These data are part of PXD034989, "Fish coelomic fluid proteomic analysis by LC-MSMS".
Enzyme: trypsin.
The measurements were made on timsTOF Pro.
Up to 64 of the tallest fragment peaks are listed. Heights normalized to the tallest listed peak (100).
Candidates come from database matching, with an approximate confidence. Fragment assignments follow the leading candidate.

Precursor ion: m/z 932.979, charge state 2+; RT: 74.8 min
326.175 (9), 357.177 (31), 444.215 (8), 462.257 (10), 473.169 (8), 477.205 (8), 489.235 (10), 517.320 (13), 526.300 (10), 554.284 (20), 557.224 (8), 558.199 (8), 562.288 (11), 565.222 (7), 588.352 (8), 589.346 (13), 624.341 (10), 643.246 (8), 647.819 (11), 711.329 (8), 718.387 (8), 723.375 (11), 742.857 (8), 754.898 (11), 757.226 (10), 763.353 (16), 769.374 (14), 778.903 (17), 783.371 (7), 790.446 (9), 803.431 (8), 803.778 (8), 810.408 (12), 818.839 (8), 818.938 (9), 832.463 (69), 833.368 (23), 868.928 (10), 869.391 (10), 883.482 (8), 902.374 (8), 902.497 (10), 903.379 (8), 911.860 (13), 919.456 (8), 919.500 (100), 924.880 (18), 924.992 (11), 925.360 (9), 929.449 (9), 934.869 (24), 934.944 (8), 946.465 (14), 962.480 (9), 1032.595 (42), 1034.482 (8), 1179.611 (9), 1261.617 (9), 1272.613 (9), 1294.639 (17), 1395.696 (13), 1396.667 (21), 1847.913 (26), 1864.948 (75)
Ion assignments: y5 = 588.352 | y7 +PF = 832.463 | y8 +S = 919.500 | y9 +I = 1032.595 | y10 +M[Oxidation] = 1179.611 | y11 +D = 1294.639 | y11 2+ = 647.819 | y12 +T = 1395.696 | y13 2+ +L = 754.898 | y14 2+ +Q = 818.938 | b3 +IDQ = 357.177 | b7 = 833.368 | b8 +I = 946.465 | y6-NH3 = 718.387 | y14-NH3 2+ = 810.408 | b5-NH3 = 554.284 | b7-CH4SO = 769.374 | parent = 1864.948 | internal LTDM[Oxidation] = 477.205
Proposed sequence: IDQLTDM[Oxidation]ISPFATQIR, almost certain, 99%
Modifications: oxidation on M7; Formula: C81H133N21O27S; Bonds covered: 9 of 15; From protein: Apolipoprotein Eb (apoeb, A0A8D0A7W0); Neutral mass: 1863.943 Da; Order taken from the database: I1-D2, P10-F11, A12-R16